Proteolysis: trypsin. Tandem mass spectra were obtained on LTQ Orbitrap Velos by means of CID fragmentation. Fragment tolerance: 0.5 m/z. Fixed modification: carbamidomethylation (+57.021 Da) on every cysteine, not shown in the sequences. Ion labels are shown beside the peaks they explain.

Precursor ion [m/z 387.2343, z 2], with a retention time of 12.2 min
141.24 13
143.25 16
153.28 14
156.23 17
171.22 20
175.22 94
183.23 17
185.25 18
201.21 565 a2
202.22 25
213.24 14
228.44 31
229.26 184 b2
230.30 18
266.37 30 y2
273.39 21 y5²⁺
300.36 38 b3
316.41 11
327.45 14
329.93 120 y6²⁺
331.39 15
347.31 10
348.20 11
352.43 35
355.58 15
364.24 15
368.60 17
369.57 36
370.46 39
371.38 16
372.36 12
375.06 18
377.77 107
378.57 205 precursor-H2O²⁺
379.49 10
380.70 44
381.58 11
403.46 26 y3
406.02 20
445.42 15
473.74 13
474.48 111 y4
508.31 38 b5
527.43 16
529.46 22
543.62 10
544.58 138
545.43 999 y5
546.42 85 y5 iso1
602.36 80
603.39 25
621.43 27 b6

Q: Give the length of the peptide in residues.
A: Residues: 7.

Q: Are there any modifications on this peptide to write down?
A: Yes. What should be reported: a heavy SILAC label on K7.

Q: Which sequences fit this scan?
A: DIAAHIK[Label:13C(6)] - 99%

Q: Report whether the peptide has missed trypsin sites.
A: No missed cleavages.

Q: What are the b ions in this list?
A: b2, b3, b5 and b6.